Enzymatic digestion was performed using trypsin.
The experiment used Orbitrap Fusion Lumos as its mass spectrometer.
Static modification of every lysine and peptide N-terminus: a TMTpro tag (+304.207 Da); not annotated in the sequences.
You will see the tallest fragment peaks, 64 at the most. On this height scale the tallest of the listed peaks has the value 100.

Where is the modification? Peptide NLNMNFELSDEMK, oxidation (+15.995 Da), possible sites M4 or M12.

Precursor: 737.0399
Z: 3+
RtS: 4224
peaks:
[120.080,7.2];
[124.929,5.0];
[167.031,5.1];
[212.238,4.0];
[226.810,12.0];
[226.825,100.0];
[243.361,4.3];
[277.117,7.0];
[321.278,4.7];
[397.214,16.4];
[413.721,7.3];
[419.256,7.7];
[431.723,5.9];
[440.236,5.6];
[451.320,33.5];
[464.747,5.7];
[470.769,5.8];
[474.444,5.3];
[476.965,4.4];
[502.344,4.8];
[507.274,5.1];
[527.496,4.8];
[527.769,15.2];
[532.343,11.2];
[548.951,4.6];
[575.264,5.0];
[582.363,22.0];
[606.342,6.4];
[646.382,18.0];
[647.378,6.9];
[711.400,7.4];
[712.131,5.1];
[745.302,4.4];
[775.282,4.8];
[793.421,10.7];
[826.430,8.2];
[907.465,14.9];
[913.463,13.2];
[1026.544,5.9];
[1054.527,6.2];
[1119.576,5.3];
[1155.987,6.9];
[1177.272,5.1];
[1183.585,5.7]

M4 carries the modification: NLNM(ox)NFELSDEMK. The signal assigned to y2 at 582.363, b5 at 907.465 and y5 at 913.463 is compatible with M4 and not with M12.

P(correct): 99%
Fragment matches: immonium F (120.08), y4^2 (413.72), b1 (419.26), y1 (451.32), b2 (532.34), y2 (582.36), b3 (646.38), y3 (711.40), b4 (793.42), y4 (826.43), b5 (907.47), y5 (913.46), y6 (1026.54), b6 (1054.53), b7-CH4SO (1119.58), b7 (1183.59)